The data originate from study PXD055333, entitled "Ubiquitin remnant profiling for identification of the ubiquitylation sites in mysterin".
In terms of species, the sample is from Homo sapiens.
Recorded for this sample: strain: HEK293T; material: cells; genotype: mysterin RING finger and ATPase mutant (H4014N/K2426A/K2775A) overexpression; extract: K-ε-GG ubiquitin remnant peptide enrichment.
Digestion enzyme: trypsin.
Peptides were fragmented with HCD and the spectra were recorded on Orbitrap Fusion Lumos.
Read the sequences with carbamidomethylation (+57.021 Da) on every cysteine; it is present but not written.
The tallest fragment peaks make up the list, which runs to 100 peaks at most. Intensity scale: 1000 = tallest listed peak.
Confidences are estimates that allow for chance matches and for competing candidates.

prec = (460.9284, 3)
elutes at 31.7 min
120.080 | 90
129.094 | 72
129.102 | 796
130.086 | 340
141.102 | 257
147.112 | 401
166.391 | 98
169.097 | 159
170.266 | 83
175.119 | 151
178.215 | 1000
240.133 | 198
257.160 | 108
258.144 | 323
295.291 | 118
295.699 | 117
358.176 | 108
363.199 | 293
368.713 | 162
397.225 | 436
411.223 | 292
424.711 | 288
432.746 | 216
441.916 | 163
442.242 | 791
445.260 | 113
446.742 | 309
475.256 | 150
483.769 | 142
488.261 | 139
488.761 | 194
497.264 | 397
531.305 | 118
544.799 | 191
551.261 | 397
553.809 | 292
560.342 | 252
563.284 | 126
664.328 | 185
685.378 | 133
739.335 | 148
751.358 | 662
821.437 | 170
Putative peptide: RLGDK(gg)HATLQK
Posterior probability: 99%
Competing matches: none in contention
Modifications: a diglycine remnant of ubiquitin on K5
Molecular formula: C58H101N21O18
Monoisotopic mass: 1379.7633 Da
Explained intensity: 43%
Backbone bonds with an ion: 6 of 10
Source protein: Transcription intermediary factor 1-beta (TRIM28, Q13263)
Measured neutral mass: 1379.763 Da
Order not shown by the fragments: R1-D4, K5-H6
Peak identities: 129.102 y1-H2O, 130.086 y1-NH3, 147.112 y1, 257.160 y2-H2O, 258.144 y2-NH3, 411.223 b6²⁺, 442.242 b4, 446.742 b7²⁺, 488.261 b8-H2O²⁺, 497.264 b8²⁺, 544.799 b9-H2O²⁺, 553.809 b9²⁺, 560.342 y5, 821.437 b6